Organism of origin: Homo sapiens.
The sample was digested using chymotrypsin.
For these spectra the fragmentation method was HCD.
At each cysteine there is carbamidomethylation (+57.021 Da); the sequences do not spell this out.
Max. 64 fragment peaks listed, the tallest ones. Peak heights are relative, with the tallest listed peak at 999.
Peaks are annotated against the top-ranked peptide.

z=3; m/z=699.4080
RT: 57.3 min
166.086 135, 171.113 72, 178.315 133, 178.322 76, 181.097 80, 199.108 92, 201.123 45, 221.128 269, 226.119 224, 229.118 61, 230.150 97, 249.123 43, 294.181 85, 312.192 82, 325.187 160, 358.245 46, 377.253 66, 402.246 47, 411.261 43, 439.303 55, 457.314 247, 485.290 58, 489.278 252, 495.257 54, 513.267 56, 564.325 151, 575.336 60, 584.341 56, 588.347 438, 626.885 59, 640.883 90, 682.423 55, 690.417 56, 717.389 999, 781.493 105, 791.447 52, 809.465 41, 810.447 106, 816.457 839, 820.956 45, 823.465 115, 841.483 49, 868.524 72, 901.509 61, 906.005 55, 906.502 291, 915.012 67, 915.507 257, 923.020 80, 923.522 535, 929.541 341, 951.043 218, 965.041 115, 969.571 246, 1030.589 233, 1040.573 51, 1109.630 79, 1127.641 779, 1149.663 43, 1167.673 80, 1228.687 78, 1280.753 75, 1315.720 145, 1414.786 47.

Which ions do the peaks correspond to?
y3 +RNL = 402.25 | y4 +S = 489.28 | y5 +V = 588.35 | y6 +E = 717.39 | y7 +V = 816.46 | y8 +L = 929.54 | y9 +T = 1030.59 | y10 +P = 1127.64 | y10²⁺ = 564.33 | y11 +T = 1228.69 | y12 +S = 1315.72 | y13 +V = 1414.79 | b2 +TK = 230.15 | b3 +K = 358.25 | b4 +V = 457.31 | b6 +PQ = 682.42 | b7 +V = 781.49 | b8 +S = 868.52 | b9 +T = 969.57 | b9²⁺ = 485.29 | b11 +PT = 1167.67 | b11²⁺ = 584.34 | b12 +L = 1280.75 | b12²⁺ = 640.88 | b13²⁺ +V = 690.42 | y2-NH3 = 229.12 | y10-H2O = 1109.63 | b3-NH3²⁺ = 171.11 | b4-H2O = 439.30 | b11-H2O = 1149.66 | b11-H2O²⁺ = 575.34 | TP-H2O internal = 181.10 | TP internal = 199.11 | PQ internal = 226.12 | PTL-H2O internal = 294.18 | PTL internal = 312.19 | VPQ internal = 325.19 | PTLV internal = 411.26 | PQVST internal = 513.27

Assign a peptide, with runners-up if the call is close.
TKKVPQVSTPTLVEVSRNL - 99%

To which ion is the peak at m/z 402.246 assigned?
m/z: 402.246 | Ion: y3 | Description: the last 3 residues (RNL), charge 1+

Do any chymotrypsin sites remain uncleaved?
Yes, 1: after L12.

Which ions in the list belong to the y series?
y3, y4, y5, y6, y7, y8, y9, y10, y11, y12 and y13.